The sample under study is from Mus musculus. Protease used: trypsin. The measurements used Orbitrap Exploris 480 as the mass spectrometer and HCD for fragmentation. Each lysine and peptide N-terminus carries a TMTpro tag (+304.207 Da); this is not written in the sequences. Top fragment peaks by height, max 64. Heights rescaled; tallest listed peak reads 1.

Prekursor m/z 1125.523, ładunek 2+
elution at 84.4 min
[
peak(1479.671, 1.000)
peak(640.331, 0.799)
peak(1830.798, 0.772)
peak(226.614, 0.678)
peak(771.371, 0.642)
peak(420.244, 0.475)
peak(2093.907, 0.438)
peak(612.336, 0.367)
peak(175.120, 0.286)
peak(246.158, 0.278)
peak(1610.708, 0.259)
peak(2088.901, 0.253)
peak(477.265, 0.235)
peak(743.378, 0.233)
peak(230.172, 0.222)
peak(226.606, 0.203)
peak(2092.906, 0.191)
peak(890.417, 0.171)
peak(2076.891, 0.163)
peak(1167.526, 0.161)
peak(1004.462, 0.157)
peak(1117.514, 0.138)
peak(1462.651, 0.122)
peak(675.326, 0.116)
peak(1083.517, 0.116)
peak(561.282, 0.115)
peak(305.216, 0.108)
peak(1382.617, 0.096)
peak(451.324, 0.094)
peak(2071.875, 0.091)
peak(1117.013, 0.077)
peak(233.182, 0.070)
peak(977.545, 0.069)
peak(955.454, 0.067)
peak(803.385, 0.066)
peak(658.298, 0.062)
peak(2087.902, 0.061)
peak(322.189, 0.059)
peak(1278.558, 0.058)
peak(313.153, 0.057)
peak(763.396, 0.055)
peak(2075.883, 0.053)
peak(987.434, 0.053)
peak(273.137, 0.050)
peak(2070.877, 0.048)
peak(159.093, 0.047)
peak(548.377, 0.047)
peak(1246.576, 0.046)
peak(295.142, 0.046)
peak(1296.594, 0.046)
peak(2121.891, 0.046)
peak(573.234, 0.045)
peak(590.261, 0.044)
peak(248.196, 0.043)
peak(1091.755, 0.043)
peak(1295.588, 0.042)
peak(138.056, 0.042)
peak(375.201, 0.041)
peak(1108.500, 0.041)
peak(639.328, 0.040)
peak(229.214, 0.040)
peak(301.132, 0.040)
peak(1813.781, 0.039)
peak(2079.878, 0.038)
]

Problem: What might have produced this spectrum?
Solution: DGYMPSQYNSQNWEAR
Confidence: very high, 99%

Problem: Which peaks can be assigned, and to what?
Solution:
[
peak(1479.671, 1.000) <y12>
peak(640.331, 0.799) <b3>
peak(1830.798, 0.772) <y15>
peak(226.614, 0.678) <?>
peak(771.371, 0.642) <b4>
peak(420.244, 0.475) <b1>
peak(2093.907, 0.438) <?>
peak(612.336, 0.367) <a3>
peak(175.120, 0.286) <y1>
peak(246.158, 0.278) <y2>
peak(1610.708, 0.259) <y13>
peak(2088.901, 0.253) <?>
peak(477.265, 0.235) <b2>
peak(743.378, 0.233) <a4>
peak(230.172, 0.222) <?>
peak(226.606, 0.203) <?>
peak(2092.906, 0.191) <?>
peak(890.417, 0.171) <y7>
peak(2076.891, 0.163) <?>
peak(1167.526, 0.161) <y9>
peak(1004.462, 0.157) <y8>
peak(1117.514, 0.138) <precursor-NH3++ 13C>
peak(1462.651, 0.122) <y12-NH3>
peak(675.326, 0.116) <y5>
peak(1083.517, 0.116) <b7>
peak(561.282, 0.115) <y4>
peak(305.216, 0.108) <intact tag>
peak(1382.617, 0.096) <y11>
peak(451.324, 0.094) <?>
peak(2071.875, 0.091) <?>
peak(1117.013, 0.077) <precursor-NH3++>
peak(233.182, 0.070) <?>
peak(977.545, 0.069) <?>
peak(955.454, 0.067) <b6>
peak(803.385, 0.066) <y6>
peak(658.298, 0.062) <y5-NH3>
peak(2087.902, 0.061) <?>
peak(322.189, 0.059) <?>
peak(1278.558, 0.058) <y10-NH3>
peak(313.153, 0.057) <int. PSQ>
peak(763.396, 0.055) <?>
peak(2075.883, 0.053) <?>
peak(987.434, 0.053) <y8-NH3>
peak(273.137, 0.050) <int. NW-CO>
peak(2070.877, 0.048) <?>
peak(159.093, 0.047) <imm W>
peak(548.377, 0.047) <?>
peak(1246.576, 0.046) <b8>
peak(295.142, 0.046) <int. PSQ-H2O>
peak(1296.594, 0.046) <y10 13C>
peak(2121.891, 0.046) <?>
peak(573.234, 0.045) <?>
peak(590.261, 0.044) <int. PSQYN>
peak(248.196, 0.043) <?>
peak(1091.755, 0.043) <?>
peak(1295.588, 0.042) <y10>
peak(138.056, 0.042) <?>
peak(375.201, 0.041) <y3>
peak(1108.500, 0.041) <?>
peak(639.328, 0.040) <?>
peak(229.214, 0.040) <?>
peak(301.132, 0.040) <int. NW>
peak(1813.781, 0.039) <y15-NH3>
peak(2079.878, 0.038) <?>
]